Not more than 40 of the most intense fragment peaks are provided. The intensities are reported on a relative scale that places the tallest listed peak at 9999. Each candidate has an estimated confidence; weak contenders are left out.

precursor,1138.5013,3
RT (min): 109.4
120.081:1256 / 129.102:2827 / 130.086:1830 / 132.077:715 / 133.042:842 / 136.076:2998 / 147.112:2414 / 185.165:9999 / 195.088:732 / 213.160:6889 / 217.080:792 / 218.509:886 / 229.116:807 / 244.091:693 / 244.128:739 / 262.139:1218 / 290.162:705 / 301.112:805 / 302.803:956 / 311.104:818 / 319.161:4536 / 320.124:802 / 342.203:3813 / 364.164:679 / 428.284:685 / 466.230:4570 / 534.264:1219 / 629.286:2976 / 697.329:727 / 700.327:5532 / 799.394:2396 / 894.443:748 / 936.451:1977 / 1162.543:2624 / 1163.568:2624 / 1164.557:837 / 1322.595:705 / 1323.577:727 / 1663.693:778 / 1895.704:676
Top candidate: LVEMGGIGHTSC[+57.0215]LYTDQDNC[+57.0215]PEHVAYFGDK [high]
Modifications: carbamidomethylation on C12 and carbamidomethylation on C20
Precursor mass error: +0.6 ppm
Matched intensity: 85%
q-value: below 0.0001
Protein match: Aldehyde-alcohol dehydrogenase (adhE, B4EXR9)
Species: Proteus mirabilis
Measured neutral mass: 3412.482 Da
Explained peaks: a2 185.165, b2 213.160, y6 700.327, y4 466.230, y3 319.161, b3 342.203, imm Y 136.076, y5 629.286, y1-H2O 129.102, y10 1162.543, y1 147.112, y7 799.394, y8 936.451, y1-NH3 130.086, imm F 120.081, int(PEHVA) 534.264, y2 262.139, imm C(cam) 133.042, int(VE) 229.116, int(FGD) 320.124, int(TD) 217.080, b9 894.443, y2-H2O 244.128, int(GH) 195.088, int(PEHVAY) 697.329, y11 1322.595, int(DQ) 244.091

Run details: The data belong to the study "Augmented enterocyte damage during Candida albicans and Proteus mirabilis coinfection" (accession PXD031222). The study covers Candida albicans and Proteus mirabilis HI4320. Sample conditions: strain: HI4320; medium: KBM cell culture medium; treatment: none (unconditioned medium); time: 5 h. The digesting enzyme was trypsin. The instrument in this experiment was Q Exactive HF.